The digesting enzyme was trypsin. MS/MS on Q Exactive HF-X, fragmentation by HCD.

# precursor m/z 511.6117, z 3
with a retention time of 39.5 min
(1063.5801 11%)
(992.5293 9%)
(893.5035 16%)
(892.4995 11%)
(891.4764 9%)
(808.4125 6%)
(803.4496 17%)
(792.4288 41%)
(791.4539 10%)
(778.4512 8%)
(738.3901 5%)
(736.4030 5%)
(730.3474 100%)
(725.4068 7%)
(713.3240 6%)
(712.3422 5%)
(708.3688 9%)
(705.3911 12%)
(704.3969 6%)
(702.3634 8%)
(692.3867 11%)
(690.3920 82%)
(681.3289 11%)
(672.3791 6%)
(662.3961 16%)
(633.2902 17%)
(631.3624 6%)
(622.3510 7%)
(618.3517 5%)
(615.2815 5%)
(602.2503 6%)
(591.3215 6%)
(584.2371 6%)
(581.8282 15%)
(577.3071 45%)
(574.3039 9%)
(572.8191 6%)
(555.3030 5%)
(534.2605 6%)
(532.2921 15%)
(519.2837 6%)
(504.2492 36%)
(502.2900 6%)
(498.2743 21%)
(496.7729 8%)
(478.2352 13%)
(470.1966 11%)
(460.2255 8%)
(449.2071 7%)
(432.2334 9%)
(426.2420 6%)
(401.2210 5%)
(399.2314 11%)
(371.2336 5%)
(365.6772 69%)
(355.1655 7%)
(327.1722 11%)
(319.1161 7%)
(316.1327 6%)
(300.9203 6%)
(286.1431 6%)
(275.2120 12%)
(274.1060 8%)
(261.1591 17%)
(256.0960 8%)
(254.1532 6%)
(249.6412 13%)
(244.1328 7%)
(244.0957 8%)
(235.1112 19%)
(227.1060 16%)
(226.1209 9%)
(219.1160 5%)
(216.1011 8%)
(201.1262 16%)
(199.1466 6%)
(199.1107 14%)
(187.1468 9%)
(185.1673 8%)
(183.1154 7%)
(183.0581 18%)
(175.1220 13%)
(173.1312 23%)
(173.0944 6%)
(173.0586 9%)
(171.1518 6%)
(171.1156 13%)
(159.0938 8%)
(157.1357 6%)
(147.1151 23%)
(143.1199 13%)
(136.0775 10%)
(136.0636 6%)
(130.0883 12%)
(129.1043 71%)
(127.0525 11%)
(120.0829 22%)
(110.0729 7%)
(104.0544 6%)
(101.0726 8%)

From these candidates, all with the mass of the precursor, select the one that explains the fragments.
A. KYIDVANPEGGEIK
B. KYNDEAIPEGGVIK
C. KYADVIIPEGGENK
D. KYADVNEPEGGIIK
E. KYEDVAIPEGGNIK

Answer: C
Count the b and y ions that match: 2 for A, 1 for B, 9 for C, 4 for D and 1 for E.

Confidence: 99%
Peak annotations: 730.3474 is y7; 690.3920 is b6; 129.1043 is y1-H2O; 365.6772 is y7^2+; 577.3071 is b5; 504.2492 is y5; 147.1151 is y1; 633.2902 is y6; 261.1591 is y2; 662.3961 is a6; 478.2352 is b4; 130.0883 is y1-NH3; 470.1966 is int. PEGGE; 399.2314 is int. ADVI; 136.0775 is imm(Y); 244.0957 is int. EGG; 460.2255 is b4-H2O; 449.2071 is int. YADV; 244.1328 is y2-NH3; 713.3240 is y7-NH3; 672.3791 is b6-H2O; 286.1431 is int. ADV; 584.2371 is int. PEGGEN; 615.2815 is y6-H2O; 712.3422 is y7-H2O
Likely also present: GDTVVATVSSVEDKK (3+), giving 173.0586 is b2; 274.1060 is b3; 275.2120 is y2; 519.2837 is y4; 618.3517 is y5; 705.3911 is y6; 1063.5801 is y10